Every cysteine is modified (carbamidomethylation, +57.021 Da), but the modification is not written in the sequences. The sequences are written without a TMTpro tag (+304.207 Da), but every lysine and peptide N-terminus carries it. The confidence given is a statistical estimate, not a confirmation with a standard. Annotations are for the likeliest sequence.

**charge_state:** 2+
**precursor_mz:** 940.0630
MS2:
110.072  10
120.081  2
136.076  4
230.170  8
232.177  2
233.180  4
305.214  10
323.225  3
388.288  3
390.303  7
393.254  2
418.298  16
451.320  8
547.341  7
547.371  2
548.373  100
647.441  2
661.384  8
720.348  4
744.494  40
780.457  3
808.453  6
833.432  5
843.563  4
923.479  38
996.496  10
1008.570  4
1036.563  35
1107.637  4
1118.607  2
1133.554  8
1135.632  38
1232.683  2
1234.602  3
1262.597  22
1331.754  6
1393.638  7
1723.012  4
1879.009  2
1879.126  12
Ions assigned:
120.081	Imm-F
305.214	cleaved tag
390.303	a1
418.298	b1
451.320	y1
547.341	b2
548.373	y2
647.441	y3
661.384	b3
744.494	y4
780.457	a4
808.453	b4
843.563	y5
923.479	b5
1008.570	a6
1036.563	b6
1107.637	a7
1118.607	b7-NH3
1135.632	b7
1232.683	b8
1331.754	b9
1879.126	parent
Assignment: IENFDLVPVPK, near certain
PTMs: only the fixed ones | Molecular formula: C76[13C]14H145N15[15N]4O23 | Intensity explained: 77% | Backbone bonds with an ion: 10 of 10 | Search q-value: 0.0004 | Organism: Python bivittatus | Observed mass: 1878.111 Da | Residues the ladder does not order: none

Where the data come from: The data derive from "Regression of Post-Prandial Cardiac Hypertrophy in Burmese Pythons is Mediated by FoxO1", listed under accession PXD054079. Sample organism: Python bivittatus. The study asks how post-prandial cardiac hypertrophy in Burmese pythons regresses during fasting after a meal. Python ventricular tissue from several feeding timepoints (2 pythons per timepoint, 2 preparations per ventricle) was profiled by TMT-based proteomics alongside transcriptomics, and FoxO1 function was tested in cultured cardiomyocytes treated with post-fed python plasma. The sample was digested using trypsin. The measurements were made on Q Exactive HF-X. Peaks come from MaxQuant's processed lists, in which most multiply charged fragments are given as 1+.